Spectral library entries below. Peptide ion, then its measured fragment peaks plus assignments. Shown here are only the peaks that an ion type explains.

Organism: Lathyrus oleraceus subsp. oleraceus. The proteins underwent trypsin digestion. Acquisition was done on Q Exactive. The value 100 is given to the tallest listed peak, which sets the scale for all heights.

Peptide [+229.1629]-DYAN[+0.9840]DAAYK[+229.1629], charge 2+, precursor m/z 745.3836
(136.076 | 8) "Y immonium"
(230.170 | 100) "whole tag"
(302.098 | 6) "int(AN[+0.9840]D)"
(345.197 | 80) "b1"
(373.135 | 5) "int(AN[+0.9840]DA)"
(376.275 | 48) "y1"
(480.266 | 25) "a2"
(508.260 | 39) "b2"
(539.339 | 29) "y2"
(551.303 | 9) "a3"
(579.297 | 27) "b3"
(610.377 | 16) "y3"
(681.413 | 45) "y4"
(694.324 | 57) "b4"
(796.440 | 39) "y5"
(809.352 | 45) "b5"
(880.390 | 14) "b6"
(911.466 | 18) "y6"
(951.426 | 9) "b7"
(982.505 | 6) "y7"
(1145.564 | 7) "y8"
ID confidence: confident, 99%

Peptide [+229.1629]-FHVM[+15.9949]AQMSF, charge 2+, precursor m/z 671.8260
(110.071 | 7) "H immonium"
(120.081 | 7) "F immonium"
(166.086 | 12) "y1"
(191.085 | 5) "int(M[+15.9949]A-CO)"
(200.103 | 4) "int(AQ)"
(219.080 | 5) "int(M[+15.9949]A)"
(230.170 | 58) "whole tag"
(253.118 | 6) "y2"
(347.138 | 4) "int(M[+15.9949]AQ)"
(349.243 | 6) "a1"
(377.238 | 18) "b1"
(486.302 | 16) "a2"
(514.297 | 100) "b2"
(585.371 | 16) "a3"
(613.365 | 62) "b3"
(696.403 | 25) "b4-CH4SO"
(760.400 | 74) "b4"
(767.441 | 7) "b5-CH4SO"
(831.440 | 21) "b5"
(895.499 | 4) "b6-CH4SO"
(959.499 | 5) "b6"
ID confidence: confident, 99%